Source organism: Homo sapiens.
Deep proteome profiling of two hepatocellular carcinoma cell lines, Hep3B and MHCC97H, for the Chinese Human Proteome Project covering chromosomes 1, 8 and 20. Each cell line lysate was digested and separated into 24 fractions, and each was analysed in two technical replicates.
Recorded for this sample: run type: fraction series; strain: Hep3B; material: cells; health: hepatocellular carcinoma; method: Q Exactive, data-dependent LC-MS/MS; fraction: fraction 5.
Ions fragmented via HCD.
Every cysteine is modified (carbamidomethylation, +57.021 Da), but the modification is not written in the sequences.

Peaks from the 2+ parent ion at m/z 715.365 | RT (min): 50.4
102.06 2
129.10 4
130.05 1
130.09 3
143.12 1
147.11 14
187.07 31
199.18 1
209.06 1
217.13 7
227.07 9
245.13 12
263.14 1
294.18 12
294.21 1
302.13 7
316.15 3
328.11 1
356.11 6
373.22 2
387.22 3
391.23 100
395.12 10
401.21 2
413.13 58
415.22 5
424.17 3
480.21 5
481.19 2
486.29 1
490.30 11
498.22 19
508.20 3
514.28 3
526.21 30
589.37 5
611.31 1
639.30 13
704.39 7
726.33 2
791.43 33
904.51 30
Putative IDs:
1) (pyro)-QDEGLLSDVVPFK | 0.99
Modifications: cyclisation to pyroglutamate on the N-terminus; Chemical formula: C65H100N14O22; Calculated mass: 1428.7137 Da; Share of listed intensity explained: 95%; Cleavages seen: 11 of 12; From protein: Trifunctional enzyme subunit beta, mitochondrial (HADHB, P55084); Residues: 256-268; Measured neutral mass: 1428.715 Da; Residues whose order the peaks leave open: Q1-D2
Assigned peaks:
147.11 → y1
294.18 → y2
391.23 → y3
490.30 → y4
589.37 → y5
704.39 → y6
791.43 → y7
904.51 → y8
227.07 → b2
356.11 → b3
413.13 → b4
526.21 → b5
639.30 → b6
726.33 → b7
129.10 → y1-H2O
130.09 → y1-NH3
373.22 → y3-H2O
209.06 → b2-H2O
395.12 → b4-H2O
508.20 → b5-H2O
328.11 → a3
498.22 → a5
187.07 → int. EG
217.13 → int. PF-CO
245.13 → int. PF
302.13 → int. SDV
316.15 → int. LSD
415.22 → int. LSDV
102.06 → E immonium